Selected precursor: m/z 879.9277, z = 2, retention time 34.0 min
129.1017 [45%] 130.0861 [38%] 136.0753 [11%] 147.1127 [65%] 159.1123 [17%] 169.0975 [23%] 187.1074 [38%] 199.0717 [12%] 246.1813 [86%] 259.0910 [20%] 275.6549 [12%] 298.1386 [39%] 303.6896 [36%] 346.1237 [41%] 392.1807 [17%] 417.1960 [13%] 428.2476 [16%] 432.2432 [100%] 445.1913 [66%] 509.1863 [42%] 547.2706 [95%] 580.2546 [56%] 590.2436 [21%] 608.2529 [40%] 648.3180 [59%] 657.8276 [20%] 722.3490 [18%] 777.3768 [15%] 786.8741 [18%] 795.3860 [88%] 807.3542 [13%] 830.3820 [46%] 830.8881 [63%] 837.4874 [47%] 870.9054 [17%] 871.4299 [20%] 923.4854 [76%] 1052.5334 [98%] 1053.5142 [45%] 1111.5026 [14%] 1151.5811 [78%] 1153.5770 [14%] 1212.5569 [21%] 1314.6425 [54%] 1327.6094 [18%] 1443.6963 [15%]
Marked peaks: 147.1127: y1 | 246.1813: y2 | 432.2432: y4 | 547.2706: y5 | 648.3180: y6 | 795.3860: y7 | 923.4854: y8 | 1052.5334: y9 | 1151.5811: y10 | 1314.6425: y11 | 657.8276: y11²⁺ | 1443.6963: y12 | 722.3490: y12²⁺ | 786.8741: y13²⁺ | 830.3820: y14²⁺ | 187.1074: b2 | 445.1913: b4 | 608.2529: b5 | 1212.5569: b10 | 1327.6094: b11 | 129.1017: y1-H2O | 130.0861: y1-NH3 | 777.3768: y7-H2O | 169.0975: b2-H2O | 298.1386: b3-H2O | 590.2436: b5-H2O | 159.1123: a2 | 417.1960: a4 | 870.9054: precursor-H2O²⁺ | 259.0910: int EE | 346.1237: int SEE | 392.1807: int EYV | 509.1863: int SEEY | 136.0753: imm. Y | 830.8881: y14²⁺ iso1
Proposed peptide: VSEEYVEKFTN[+0.9840]GEVK
Probability: 99%
Molecular formula: C78H119N17O29
Matched intensity: 84%
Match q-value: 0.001
Measured neutral mass: 1757.841 Da
Residues the ladder does not order: G12-E13

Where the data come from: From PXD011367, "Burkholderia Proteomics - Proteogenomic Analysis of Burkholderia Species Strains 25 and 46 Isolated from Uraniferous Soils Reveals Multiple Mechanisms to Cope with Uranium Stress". The analysed material came from Burkholderia sp. H5.7(2011). Conditions of this sample: strain: SRS-46; genome: SAMN08567954; material: cells; treatment: uranyl nitrate; dose: 1000 µM uranium; time: 1 day; medium: 4 M medium with 0.04% yeast extract. Protein cleavage by trypsin. Source instrument: Q Exactive.